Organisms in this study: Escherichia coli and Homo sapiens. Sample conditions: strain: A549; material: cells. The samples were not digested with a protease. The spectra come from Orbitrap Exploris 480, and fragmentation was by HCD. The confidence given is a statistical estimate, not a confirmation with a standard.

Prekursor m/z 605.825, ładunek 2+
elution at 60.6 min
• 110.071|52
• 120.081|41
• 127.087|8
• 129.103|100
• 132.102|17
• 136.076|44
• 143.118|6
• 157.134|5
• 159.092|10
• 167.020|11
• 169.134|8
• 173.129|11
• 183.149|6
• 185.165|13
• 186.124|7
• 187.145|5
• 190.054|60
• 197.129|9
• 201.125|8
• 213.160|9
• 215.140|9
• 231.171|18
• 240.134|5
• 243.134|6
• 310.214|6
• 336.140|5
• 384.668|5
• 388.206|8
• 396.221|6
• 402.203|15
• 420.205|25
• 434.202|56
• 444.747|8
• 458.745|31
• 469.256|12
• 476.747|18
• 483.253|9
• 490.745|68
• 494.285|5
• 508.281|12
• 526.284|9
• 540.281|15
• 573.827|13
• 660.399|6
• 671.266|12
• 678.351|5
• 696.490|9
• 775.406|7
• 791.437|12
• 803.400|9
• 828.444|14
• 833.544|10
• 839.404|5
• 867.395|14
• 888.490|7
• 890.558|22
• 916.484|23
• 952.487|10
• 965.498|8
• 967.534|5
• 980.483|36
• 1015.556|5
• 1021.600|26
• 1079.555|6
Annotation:
imm. H: 110.071
y1: 132.102
internal PV-CO: 169.134
b1: 190.054
internal PV: 197.129
y2-H2O: 213.160
y2: 231.171
internal PVL: 310.214
b5^2+: 336.140
b6^2+: 384.668
b7^2+: 434.202
b8^2+: 490.745
b9^2+: 540.281
prec-CH4SO^2+: 573.827
b7-CH4SO: 803.400
y7: 833.544
a7: 839.404
b7: 867.395
y8: 890.558
b8-CH4SO: 916.484
a8: 952.487
b8: 980.483
b9-CH4SO: 1015.556
y9: 1021.600
b9: 1079.555
Assignment: (ac)-M(ox)MGHRPVLVL [near certain, 99%]
Formula: C53H91N15O13S2
Calculated monoisotopic mass: 1209.6362 Da
Matched intensity: 49%
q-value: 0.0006
Species: Homo sapiens
Precursor neutral mass: 1209.635 Da
Order not shown by the fragments: H4-R5